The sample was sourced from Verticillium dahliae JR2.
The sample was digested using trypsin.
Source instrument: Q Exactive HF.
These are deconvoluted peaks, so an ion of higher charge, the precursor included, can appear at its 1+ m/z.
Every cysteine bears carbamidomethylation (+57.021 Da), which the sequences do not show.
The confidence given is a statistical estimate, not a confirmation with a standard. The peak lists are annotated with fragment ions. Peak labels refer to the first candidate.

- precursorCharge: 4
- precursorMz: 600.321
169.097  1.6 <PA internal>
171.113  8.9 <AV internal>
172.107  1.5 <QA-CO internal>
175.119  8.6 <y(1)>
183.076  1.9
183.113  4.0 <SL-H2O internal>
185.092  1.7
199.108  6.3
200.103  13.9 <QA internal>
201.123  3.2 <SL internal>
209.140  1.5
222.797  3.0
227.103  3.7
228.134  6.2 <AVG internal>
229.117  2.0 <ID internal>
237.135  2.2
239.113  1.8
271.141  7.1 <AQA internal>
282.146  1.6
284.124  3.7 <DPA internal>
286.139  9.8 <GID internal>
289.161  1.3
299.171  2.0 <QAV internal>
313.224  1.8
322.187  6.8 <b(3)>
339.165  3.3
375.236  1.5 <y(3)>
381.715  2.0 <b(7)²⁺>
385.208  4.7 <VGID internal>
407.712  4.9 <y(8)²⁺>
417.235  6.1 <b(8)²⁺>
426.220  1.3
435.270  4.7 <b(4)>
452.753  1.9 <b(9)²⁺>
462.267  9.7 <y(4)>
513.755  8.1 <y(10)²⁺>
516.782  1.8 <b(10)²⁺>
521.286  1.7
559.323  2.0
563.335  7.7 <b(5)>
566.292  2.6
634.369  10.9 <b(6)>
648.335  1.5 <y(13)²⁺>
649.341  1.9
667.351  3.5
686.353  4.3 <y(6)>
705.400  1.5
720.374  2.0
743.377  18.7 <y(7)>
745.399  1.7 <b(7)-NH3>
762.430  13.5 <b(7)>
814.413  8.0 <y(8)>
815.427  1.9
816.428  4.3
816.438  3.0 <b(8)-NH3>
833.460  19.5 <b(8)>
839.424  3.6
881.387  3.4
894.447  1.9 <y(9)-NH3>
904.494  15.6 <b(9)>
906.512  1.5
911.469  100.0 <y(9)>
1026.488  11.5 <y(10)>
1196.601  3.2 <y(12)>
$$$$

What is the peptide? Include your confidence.
LAHLQAQAAQAVGIDPAGSHSSLR
Certainty: very strong